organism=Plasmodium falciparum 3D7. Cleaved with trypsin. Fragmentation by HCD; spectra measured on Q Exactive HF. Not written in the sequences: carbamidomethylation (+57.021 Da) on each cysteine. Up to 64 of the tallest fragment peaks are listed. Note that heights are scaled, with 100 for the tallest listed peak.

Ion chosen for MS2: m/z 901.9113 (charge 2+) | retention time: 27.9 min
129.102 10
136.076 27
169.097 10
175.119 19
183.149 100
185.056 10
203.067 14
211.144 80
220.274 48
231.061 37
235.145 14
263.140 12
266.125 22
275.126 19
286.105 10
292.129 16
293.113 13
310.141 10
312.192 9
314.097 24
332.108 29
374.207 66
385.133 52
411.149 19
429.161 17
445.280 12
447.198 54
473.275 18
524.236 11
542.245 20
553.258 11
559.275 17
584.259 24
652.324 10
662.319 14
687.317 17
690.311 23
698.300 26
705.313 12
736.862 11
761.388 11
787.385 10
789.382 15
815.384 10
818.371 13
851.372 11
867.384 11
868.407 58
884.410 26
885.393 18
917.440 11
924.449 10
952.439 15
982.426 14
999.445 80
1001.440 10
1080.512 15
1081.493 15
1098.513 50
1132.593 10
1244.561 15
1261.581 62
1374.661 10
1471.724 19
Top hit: DDTPIYVMGINHHQY [almost certain, 99%]
Calculated monoisotopic mass: 1801.8094 Da
Precursor error: -0.7 ppm
Intensity explained: 69%
Species: Plasmodium falciparum
Observed mass: 1801.808 Da
Matched peaks:
310.141,y2 +QY
447.198,y3 +H
584.259,y4 +H
698.300,y5 +N
868.407,y7 +GI
999.445,y8 +M
1098.513,y9 +V
1261.581,y10 +Y
1374.661,y11 +I
1471.724,y12 +P
231.061,b2 +DD
332.108,b3 +T
429.161,b4 +P
542.245,b5 +I
705.313,b6 +Y
292.129,y2-18
293.113,y2-17
851.372,y7-17
982.426,y8-17
1081.493,y9-17
1244.561,y10-17
314.097,b3-18
411.149,b4-18
524.236,b5-18
203.067,a2
183.149,int(PI-28)
211.144,int(PI)
235.145,int(YV-28)
263.140,int(YV)
266.125,int(HQ)
275.126,int(HH)
312.192,int(TPI)
374.207,int(PIY)
473.275,int(PIYV)
136.076,immonium Y